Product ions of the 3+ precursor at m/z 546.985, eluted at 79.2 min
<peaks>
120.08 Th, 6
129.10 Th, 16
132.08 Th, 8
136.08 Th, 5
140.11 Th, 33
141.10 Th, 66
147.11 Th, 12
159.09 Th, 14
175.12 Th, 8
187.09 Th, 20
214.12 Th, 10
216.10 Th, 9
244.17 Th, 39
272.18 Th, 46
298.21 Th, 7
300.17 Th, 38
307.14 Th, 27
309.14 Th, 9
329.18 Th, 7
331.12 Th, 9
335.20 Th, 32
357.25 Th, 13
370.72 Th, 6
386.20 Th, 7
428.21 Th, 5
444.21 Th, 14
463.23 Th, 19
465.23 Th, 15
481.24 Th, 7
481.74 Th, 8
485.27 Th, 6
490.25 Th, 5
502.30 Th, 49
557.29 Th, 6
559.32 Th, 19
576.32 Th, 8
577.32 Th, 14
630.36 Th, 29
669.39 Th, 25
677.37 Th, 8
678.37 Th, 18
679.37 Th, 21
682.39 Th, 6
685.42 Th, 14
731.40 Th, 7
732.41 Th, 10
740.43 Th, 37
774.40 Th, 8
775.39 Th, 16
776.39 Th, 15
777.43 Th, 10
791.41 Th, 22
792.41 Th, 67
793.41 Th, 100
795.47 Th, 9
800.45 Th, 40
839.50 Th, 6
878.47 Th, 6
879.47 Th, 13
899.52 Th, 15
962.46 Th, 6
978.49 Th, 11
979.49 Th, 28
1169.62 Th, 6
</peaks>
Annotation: 147.11 [y1]; 244.17 [y2]; 357.25 [y3]; 685.42 [y6]; 800.45 [y7]; 899.52 [y8]; 485.27 [b4]; 669.39 [b5]; 335.20 [b5++]; 740.43 [b6]; 370.72 [b6++]; 839.50 [b7]; 1169.62 [b10]; 129.10 [y1-H2O]; 329.18 [int SQI]; 331.12 [int DSQ]; 428.21 [int DQK[Propionyl]]; 444.21 [int DSQI]
Proposed peptide: KIDQK[Propionyl]AVDSQILPK, 85%; alternatively K[Propionyl]IDQKAVDSQILPK, 5%
The site of the modification is ambiguous.
Modifications: propionylation on K5 | Formula: C73H127N19O23 | Theoretical neutral mass: 1637.9352 Da | Explained intensity: 26% | Protein's organism: Homo sapiens

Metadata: The study covers Escherichia coli and Homo sapiens. enzyme=trypsin. Tandem mass spectra were obtained on Orbitrap Eclipse by means of HCD fragmentation.